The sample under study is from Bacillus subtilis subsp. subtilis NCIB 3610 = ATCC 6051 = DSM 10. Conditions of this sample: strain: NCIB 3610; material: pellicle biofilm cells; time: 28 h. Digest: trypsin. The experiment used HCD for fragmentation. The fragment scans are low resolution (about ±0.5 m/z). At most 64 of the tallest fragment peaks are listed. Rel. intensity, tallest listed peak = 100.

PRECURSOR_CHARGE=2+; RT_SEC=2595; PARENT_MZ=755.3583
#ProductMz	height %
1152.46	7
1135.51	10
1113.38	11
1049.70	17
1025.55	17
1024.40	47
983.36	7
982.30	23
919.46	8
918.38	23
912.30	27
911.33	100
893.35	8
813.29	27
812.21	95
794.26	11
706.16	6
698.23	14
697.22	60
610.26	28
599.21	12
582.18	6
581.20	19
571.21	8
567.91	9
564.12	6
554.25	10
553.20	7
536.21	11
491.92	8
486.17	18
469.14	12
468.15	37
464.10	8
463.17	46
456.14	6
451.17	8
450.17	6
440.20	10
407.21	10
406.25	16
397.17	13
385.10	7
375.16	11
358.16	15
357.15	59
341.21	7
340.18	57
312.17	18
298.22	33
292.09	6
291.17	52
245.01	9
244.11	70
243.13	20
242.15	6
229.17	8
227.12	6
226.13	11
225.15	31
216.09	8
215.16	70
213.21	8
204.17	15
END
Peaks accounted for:
y2 +GK 204.17
y3 +S 291.17
y4 +D 406.25
y5 +G 463.17
y6 +F 610.26
y7 +S 697.22
y8 +D 812.21
y9 +V 911.33
y9²⁺ 456.14
y10 +L 1024.40
y11 +Q 1152.46
b2 +EL 243.13
b3 +D 358.16
b4 +Q 486.17
b5 +L 599.21
y8-H2O 794.26
y9-H2O 893.35
y11-NH3 1135.51
y11-H2O²⁺ 567.91
b2-H2O 225.15
b4-H2O 468.15
b5-H2O 581.20
a2 215.16
a5 571.21
b3-H2O or y7-H2O²⁺ 340.18
y5 13C 464.10
y9 13C 912.30
y10 13C 1025.55
Possible identities:
#1 ELDQLVDSFGDSGK: 99%
Modified residues: none; Formula: C64H100N16O26; Calculated mass: 1508.6995 Da; Error: +1.7 ppm; Explained intensity: 62%; Bonds covered: 11 of 13; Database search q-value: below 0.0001; Species: Bacillus subtilis; Order taken from the database: E1-L2, G13-K14